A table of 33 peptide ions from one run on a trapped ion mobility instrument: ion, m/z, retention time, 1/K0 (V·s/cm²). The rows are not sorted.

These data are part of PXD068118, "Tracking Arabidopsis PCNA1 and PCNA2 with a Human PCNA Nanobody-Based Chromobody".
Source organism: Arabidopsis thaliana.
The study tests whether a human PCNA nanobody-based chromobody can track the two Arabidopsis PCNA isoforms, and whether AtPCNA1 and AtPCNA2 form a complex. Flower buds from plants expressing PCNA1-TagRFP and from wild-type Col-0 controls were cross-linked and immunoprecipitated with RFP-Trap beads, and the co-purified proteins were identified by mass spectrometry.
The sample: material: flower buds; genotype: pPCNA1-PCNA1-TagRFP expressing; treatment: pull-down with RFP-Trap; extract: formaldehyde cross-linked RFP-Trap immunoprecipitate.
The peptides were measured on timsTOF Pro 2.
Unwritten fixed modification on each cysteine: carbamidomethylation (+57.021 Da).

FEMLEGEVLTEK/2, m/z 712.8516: 52.8 min, 1/K0 0.989
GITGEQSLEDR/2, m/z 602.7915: 17.0 min, 1/K0 0.914
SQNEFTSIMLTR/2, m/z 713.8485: 52.3 min, 1/K0 0.997
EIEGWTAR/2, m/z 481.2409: 22.9 min, 1/K0 0.823
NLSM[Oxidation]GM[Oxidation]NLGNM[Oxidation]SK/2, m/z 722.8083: 13.5 min, 1/K0 0.994
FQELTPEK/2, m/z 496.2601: 19.7 min, 1/K0 0.836
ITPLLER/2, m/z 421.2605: 30.8 min, 1/K0 0.785
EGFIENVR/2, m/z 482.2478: 27.1 min, 1/K0 0.842
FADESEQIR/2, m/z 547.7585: 15.9 min, 1/K0 0.861
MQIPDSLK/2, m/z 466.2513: 33.1 min, 1/K0 0.818
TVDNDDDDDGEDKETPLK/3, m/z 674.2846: 13.8 min, 1/K0 0.880
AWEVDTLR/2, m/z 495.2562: 35.5 min, 1/K0 0.858
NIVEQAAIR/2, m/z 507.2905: 24.0 min, 1/K0 0.815
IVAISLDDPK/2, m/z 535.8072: 39.4 min, 1/K0 0.891
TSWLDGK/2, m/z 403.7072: 24.8 min, 1/K0 0.759
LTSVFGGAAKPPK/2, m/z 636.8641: 25.5 min, 1/K0 1.004
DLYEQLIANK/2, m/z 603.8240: 50.1 min, 1/K0 0.920
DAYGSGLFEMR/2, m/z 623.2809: 49.9 min, 1/K0 0.918
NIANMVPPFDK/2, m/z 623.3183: 51.6 min, 1/K0 0.901
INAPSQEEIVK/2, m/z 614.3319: 22.6 min, 1/K0 0.907
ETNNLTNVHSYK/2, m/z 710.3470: 14.6 min, 1/K0 0.996
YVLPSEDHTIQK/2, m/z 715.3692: 22.0 min, 1/K0 1.017
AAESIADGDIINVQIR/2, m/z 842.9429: 55.6 min, 1/K0 1.063
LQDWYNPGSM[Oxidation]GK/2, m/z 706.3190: 28.0 min, 1/K0 0.974
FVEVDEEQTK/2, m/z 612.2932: 17.8 min, 1/K0 0.892
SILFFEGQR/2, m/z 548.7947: 55.4 min, 1/K0 0.876
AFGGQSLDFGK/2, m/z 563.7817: 36.6 min, 1/K0 0.882
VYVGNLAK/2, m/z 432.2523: 21.3 min, 1/K0 0.789
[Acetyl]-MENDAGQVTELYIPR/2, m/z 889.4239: 63.7 min, 1/K0 1.135
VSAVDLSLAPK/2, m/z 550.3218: 41.6 min, 1/K0 0.891
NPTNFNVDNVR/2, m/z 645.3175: 25.3 min, 1/K0 0.961
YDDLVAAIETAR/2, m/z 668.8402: 55.0 min, 1/K0 0.973
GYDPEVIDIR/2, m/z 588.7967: 40.8 min, 1/K0 0.934